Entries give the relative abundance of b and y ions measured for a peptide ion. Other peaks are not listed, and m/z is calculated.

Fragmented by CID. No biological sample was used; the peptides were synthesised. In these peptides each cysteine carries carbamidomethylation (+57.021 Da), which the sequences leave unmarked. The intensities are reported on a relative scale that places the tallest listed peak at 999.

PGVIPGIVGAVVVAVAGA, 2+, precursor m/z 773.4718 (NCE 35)
254.150:105 b3
317.182:53 y4
367.234:526 b4
388.219:105 y5
487.287:210 y6
586.356:631 y7
634.392:421 b7
685.424:421 y8
733.461:421 b8
756.461:158 y9
790.482:53 b9
813.483:210 y10
861.519:473 b10
912.551:421 y11
960.588:947 b11
1059.656:368 b12
1158.724:368 b13
1179.710:999 y14
1229.762:316 b14
1292.794:105 y15
1328.830:158 b15

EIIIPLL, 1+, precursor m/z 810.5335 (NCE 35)
243.134:30 b2
245.186:20 y2
342.239:300 y3
356.218:120 b3
455.323:789 y4
469.302:200 b4
566.355:280 b5
568.407:110 y5
679.439:999 b6

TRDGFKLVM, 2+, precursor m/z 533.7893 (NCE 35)
215.606:30 b4²⁺
249.127:90 y2
258.156:30 b2
353.188:40 b6²⁺
362.211:10 y3
373.183:40 b3
409.730:280 b7²⁺
430.204:10 b4
459.264:999 b8²⁺
490.306:20 y4
577.273:110 b5
694.396:20 y6
705.368:300 b6
809.423:10 y7
818.452:180 b7
917.520:10 b8

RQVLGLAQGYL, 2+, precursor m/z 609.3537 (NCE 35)
285.167:10 b2
295.165:50 y2
352.187:50 y3
384.235:70 b3
433.764:20 b8²⁺
462.275:140 b9²⁺
480.245:130 y4
497.319:130 b4
543.806:999 b10²⁺
551.282:210 y5
554.341:30 b5
664.366:20 y6
667.425:250 b6
721.388:110 y7
738.462:180 b7
834.472:90 y8
866.521:220 b8
923.542:200 b9
933.540:10 y9
1086.605:30 b10

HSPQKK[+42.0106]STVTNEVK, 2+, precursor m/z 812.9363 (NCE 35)
246.181:20 y2
375.224:20 y3
450.210:20 b4
489.267:30 y4
524.288:10 y9²⁺
568.807:20 b10²⁺
578.305:40 b5
588.335:40 y10²⁺
590.314:90 y5
625.828:20 b11²⁺
652.364:20 y11²⁺
689.383:40 y6
690.349:80 b12²⁺
700.891:999 y12²⁺
739.884:160 b13²⁺
744.407:460 y13²⁺
748.410:60 b6
790.430:70 y7
835.442:20 b7
877.463:160 y8
936.490:20 b8
1035.558:100 b9
1047.568:130 y9
1136.606:30 b10
1175.663:60 y10
1250.649:30 b11
1303.722:20 y11
1379.691:30 b12
1400.774:440 y12
1487.806:20 y13

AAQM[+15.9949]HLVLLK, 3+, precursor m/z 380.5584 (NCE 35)
143.081:261 b2
147.113:43 y1
278.121:22 b5²⁺
293.220:22 y5²⁺
334.663:43 b6²⁺
361.750:65 y6²⁺
373.281:87 y3
435.267:326 y7²⁺
440.739:65 b8²⁺
472.349:109 y4
499.297:890 y8²⁺
534.815:999 y9²⁺
555.234:22 b5
585.433:43 y5
722.492:43 y6
880.471:22 b8

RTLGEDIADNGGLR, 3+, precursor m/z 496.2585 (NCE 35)
175.119:30 y1
201.627:10 y4²⁺
258.156:40 b2
288.203:50 y2
316.162:80 y6²⁺
336.669:40 b6²⁺
345.224:100 y3
351.680:340 y7²⁺
371.240:30 b3
393.211:719 b7²⁺
402.246:230 y4
408.222:40 y8²⁺
428.730:999 b8²⁺
465.736:60 y9²⁺
486.243:430 b9²⁺
516.289:170 y5
543.265:190 b10²⁺
557.304:70 b5
558.768:30 y11²⁺
571.775:130 b11²⁺
600.286:50 b12²⁺
615.310:30 y12²⁺
631.316:569 y6
656.828:70 b13²⁺
672.331:430 b6
702.353:430 y7
785.415:360 b7
856.452:80 b8
971.479:30 b9

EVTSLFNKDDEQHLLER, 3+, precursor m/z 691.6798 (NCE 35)
229.118:33 b2
304.162:55 y2
334.198:88 y5²⁺
398.227:44 y6²⁺
417.198:230 b4
460.248:11 b8²⁺
462.749:66 y7²⁺
517.761:22 b9²⁺
520.262:318 y8²⁺
530.282:285 b5
575.275:22 b10²⁺
577.775:66 y9²⁺
639.796:33 b11²⁺
641.823:154 y10²⁺
667.389:263 y5
677.350:44 b6
698.844:110 y11²⁺
772.355:944 b13²⁺
791.393:11 b7
795.447:55 y6
828.897:362 b14²⁺
872.437:362 y14²⁺
885.439:55 b15²⁺
919.488:22 b8
922.961:999 y15²⁺
924.490:209 y7
949.960:143 b16²⁺
972.495:22 y16²⁺
1034.515:77 b9
1039.517:33 y8
1149.542:66 b10
1154.544:44 y9
1278.585:33 b11
1406.643:22 b12

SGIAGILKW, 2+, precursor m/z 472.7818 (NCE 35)
205.097:559 y1
258.145:220 b3
329.182:190 b4
333.192:200 y2
370.737:60 b8²⁺
386.203:50 b5
400.755:90 y7²⁺
429.266:20 y8²⁺
446.276:200 y3
499.287:220 b6
559.360:70 y4
612.372:320 b7
616.382:430 y5
687.419:410 y6
740.466:999 b8
800.503:20 y7